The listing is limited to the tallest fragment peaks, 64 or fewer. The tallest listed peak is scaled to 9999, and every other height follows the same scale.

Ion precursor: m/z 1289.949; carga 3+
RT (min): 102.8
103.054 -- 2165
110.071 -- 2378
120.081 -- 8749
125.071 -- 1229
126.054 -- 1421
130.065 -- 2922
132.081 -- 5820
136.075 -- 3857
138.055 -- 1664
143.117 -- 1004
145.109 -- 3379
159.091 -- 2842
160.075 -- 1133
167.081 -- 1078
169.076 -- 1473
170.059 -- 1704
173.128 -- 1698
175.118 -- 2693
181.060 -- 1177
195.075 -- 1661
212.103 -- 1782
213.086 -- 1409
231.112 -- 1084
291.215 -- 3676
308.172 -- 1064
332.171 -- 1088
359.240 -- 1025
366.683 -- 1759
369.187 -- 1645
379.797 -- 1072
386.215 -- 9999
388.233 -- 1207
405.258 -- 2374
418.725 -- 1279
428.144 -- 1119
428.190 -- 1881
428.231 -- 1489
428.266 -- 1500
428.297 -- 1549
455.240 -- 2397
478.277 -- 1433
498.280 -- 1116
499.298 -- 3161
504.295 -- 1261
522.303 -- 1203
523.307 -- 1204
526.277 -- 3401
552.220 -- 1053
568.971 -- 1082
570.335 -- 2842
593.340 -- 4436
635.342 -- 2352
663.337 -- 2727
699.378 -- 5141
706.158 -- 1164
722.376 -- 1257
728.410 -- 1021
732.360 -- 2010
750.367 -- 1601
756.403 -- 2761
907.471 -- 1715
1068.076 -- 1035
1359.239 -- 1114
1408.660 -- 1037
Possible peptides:
- [+144.1021]-YFAHSILTVSEEEWNTGETYTC[+57.0215]VVAHEALPNR (confidence 0.90)
PTMs: an iTRAQ 4-plex tag on the N-terminus and carbamidomethylation on C22; Share of listed intensity explained: 53%; Backbone bonds with an ion: 12 of 31; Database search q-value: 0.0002
Fragment annotation:
imm. H	110.071
imm. F	120.081
imm. Y	136.075
whole tag	145.109
imm. W	159.091
y1	175.118
internal PN	212.103
b1	308.172
b4²⁺	332.171
b5-H2O²⁺	366.683
y3-NH3	369.187
y3	386.215
y7²⁺	418.725
b2	455.240
a3	498.280
y4	499.298
b3	526.277
y5	570.335
a4	635.342
b4	663.337
y6	699.378
a5	722.376
b5-H2O	732.360
b5	750.367
y8	907.471

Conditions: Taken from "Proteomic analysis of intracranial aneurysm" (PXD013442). Organism(s): Homo sapiens. Experimental condition: material: brain vessel tissue; groups in itraq mix: control and three intracranial aneurysm subgroups (pooled). Digestion protease: trypsin. Mass spectrometer LTQ Orbitrap, fragmentation HCD.